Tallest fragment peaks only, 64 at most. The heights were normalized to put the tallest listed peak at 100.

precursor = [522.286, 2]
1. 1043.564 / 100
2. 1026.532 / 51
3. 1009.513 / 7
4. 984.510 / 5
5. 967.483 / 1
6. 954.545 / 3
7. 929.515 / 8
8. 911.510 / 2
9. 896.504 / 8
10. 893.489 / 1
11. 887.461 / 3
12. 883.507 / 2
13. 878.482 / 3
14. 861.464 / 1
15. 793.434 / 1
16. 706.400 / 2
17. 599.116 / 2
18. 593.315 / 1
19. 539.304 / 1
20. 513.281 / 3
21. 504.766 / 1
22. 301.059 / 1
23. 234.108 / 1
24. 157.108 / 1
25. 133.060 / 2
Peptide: RPREALSTN
Posterior probability: 90%
Molecular formula: C42H74N16O15 | Monoisotopic mass: 1042.5520 Da | Intensity explained: 57% | Protein's organism: Homo sapiens | Measured neutral mass: 1042.557 Da
Peak annotations: 133.060 y1+; 234.108 y2+; 513.281 prec-H2O++; 539.304 b4+; 593.315 b5-NH3+; 706.400 b6-NH3+; 793.434 b7-NH3+; 883.507 a8+; 887.461 y8+; 893.489 b8-H2O+; 911.510 b8+; 1043.564 prec+

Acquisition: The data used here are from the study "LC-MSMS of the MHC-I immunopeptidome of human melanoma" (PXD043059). Material from Homo sapiens was analysed. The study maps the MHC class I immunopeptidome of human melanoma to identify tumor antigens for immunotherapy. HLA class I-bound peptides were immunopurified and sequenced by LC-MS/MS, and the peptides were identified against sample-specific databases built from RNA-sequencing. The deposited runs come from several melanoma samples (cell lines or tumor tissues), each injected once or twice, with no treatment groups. The sample: extract: MHC class I immunoprecipitated peptides. Protease digestion: not performed. The peptides were measured on orbitrap.